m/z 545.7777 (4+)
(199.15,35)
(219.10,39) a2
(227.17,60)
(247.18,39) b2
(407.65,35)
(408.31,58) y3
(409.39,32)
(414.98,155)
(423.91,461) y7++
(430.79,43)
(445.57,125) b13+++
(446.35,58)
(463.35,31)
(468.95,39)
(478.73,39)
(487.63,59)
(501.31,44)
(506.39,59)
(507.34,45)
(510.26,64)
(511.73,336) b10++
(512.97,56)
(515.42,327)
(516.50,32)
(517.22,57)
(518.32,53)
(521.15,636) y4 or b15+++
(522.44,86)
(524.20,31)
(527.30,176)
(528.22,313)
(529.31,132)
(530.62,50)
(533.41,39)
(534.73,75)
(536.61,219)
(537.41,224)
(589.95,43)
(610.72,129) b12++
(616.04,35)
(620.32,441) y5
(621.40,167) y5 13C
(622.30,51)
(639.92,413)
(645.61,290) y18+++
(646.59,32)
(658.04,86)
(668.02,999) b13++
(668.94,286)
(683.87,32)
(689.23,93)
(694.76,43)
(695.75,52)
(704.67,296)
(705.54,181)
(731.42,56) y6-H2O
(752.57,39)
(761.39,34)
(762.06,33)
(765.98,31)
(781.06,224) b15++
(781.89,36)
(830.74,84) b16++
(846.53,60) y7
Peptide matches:
- VFAGAEHTHAAQNPEVLNFK 99%
Elemental formula: C98H146N28O29
Calculated mass: 2179.0811 Da
Matched intensity: 48%
Cleavages seen: 7 of 19
Protein match: Large ribosomal subunit protein uL13 (rplM, Q18CJ1)
Species: Clostridioides difficile

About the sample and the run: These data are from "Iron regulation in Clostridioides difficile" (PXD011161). Sample species: Clostridioides difficile 050-P50-2011. For digestion, trypsin was used. The spectra come from LTQ Orbitrap Elite, and fragmentation was by CID. The fragment scans are low resolution (about ±0.5 m/z).